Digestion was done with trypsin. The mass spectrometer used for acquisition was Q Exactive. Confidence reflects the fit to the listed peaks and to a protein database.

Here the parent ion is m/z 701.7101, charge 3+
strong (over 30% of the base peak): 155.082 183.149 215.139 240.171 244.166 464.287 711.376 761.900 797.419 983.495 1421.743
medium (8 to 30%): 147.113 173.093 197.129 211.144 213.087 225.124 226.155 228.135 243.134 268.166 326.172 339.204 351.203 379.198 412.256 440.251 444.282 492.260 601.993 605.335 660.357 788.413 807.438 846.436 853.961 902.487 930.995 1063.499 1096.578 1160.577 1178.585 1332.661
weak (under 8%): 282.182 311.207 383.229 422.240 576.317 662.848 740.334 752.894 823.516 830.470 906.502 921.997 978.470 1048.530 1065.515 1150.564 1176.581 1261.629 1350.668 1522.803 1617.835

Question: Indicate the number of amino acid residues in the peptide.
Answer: Length: 19 residues.

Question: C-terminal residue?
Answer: The residue is lysine (K).

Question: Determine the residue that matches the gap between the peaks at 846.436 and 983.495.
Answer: Measured gap 137.059 versus residue mass 137.059: a match to histidine (H).

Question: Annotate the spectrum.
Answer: 147.113 -> y1 +K, 244.166 -> y2 +P, 444.282 -> y4 +SL, 660.357 -> y6 +TD, 846.436 -> y7 +W, 983.495 -> y8 +H, 1096.578 -> y9 +L, 605.335 -> y10(2+) +I, 662.848 -> y11(2+) +D, 1421.743 -> y12 +P, 711.376 -> y12(2+), 1522.803 -> y13 +T, 761.900 -> y13(2+), 797.419 -> y14(2+) +A, 853.961 -> y15(2+) +I, 902.487 -> y16(2+) +P, 601.993 -> y16(3+), 930.995 -> y17(2+) +G, 243.134 -> b2 +EI, 226.155 -> y2-H2O, 752.894 -> y13-H2O(2+), 788.413 -> y14-H2O(2+), 921.997 -> y17-H2O(2+), 225.124 -> b2-H2O, 379.198 -> b4-H2O, 215.139 -> a2, 155.082 -> GP internal, 173.093 -> AT internal, 183.149 -> PI-CO internal, 211.144 -> PI internal, 213.087 -> PD internal, 268.166 -> IGP internal, 282.182 -> PIA internal, 326.172 -> PDI internal, 339.204 -> GPIA internal, 383.229 -> PIAT internal, 576.317 -> PDILH internal

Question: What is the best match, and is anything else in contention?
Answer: EIGPIATPDILHWTDSLPK (confidence 0.99)
Apparently also in the isolation window: HIVIATDGVFSMDGVIADLK [z=3] - 807.438 -> b8, 830.470 -> y8, 906.502 -> b9, 1048.530 -> y10